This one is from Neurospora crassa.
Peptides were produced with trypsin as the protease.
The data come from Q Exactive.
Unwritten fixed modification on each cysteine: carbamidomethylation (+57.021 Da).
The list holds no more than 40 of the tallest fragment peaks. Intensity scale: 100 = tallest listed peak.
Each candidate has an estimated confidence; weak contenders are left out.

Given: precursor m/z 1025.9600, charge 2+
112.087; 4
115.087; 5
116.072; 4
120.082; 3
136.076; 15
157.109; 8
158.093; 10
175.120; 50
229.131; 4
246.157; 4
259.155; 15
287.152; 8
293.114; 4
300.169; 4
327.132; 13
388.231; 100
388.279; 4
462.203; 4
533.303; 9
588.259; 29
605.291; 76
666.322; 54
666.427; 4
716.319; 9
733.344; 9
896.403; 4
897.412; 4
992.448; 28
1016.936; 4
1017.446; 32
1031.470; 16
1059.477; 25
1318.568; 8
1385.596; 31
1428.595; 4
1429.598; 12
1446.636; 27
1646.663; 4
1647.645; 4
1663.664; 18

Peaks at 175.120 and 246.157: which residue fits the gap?
The gap is 71.037, which matches alanine (A), residue mass 71.037.

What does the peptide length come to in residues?
17 residues.

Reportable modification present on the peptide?
No modification to report.

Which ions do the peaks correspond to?
y4 at 388.23; b4 at 605.29; y6 at 666.32; y1 at 175.12; p-NH3++ at 1017.45; b11 at 1385.60; b4-NH3 at 588.26; y10 at 992.45; y13 at 1446.64; b7 at 1059.48; a7 at 1031.47; imm(Y) at 136.08; internal PGGD at 327.13; y13-NH3 at 1429.60; y1-NH3 at 158.09; b5-NH3 at 716.32; b5 at 733.34; b2-NH3 at 287.15; y1-H2O at 157.11; y12 at 1318.57; b6 13C at 897.41; y2 at 246.16; b13-NH3 at 1646.66; y2-NH3 at 229.13; imm(R-NH3) at 112.09; b6 at 896.40; y3-NH3 at 300.17; imm(F) at 120.08

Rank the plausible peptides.
RFWDQYYPGGDYDAAAR
Reliability: 0.99

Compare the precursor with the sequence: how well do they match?
The theoretical value, m/z 1025.9557, yields a relative error of +4.1 ppm.

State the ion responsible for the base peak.
m/z 388.231, ion y4, the last 4 residues (AAAR), charge 1+.

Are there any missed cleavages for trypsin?
1 in total, after R1.